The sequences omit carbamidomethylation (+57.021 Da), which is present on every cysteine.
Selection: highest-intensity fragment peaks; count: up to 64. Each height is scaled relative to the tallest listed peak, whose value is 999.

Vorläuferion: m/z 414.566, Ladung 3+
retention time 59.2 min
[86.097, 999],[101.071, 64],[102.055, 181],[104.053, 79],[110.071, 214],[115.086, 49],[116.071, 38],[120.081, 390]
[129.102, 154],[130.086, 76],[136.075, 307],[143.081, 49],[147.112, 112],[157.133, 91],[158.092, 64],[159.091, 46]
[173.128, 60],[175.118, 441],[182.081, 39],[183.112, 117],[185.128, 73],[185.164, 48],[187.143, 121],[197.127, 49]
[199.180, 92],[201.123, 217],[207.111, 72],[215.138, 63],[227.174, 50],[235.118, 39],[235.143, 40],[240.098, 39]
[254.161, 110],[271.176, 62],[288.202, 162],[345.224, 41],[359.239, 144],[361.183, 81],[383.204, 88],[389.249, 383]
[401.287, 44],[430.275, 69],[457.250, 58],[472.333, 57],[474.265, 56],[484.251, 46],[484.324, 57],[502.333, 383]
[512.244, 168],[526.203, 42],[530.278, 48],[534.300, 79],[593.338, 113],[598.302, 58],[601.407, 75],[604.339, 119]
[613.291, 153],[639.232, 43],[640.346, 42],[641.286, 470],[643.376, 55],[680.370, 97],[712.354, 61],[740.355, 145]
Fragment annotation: L/I immonium (86.097), E immonium (102.055), y1-NH3 (158.092), y1 (175.118), internal-LT-CO (187.143), internal-LT-H2O (197.127), internal-LT (215.138), b2 (254.161), y2-NH3 (271.176), y2 (288.202), b3 (383.204), y3 (389.249), a4 (484.251), y4-H2O (484.324), y4 (502.333), b4 (512.244), y5 (601.407), a5 (613.291), b5 (641.286), b6 (740.355)
Proposed sequence: RPEEEVLTLR [99%]
Chemical formula: C53H92N16O18; Bonds covered: 8 of 9; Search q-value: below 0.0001

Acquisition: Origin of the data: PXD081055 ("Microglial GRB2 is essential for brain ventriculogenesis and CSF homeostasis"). Source organism: Mus musculus. Experimental condition: material: whole brain; genotype: wild type (Grb2 fl/fl control). Cleavage enzyme: trypsin. The peptide ions were fragmented by HCD; the mass spectrometer was Q Exactive Plus.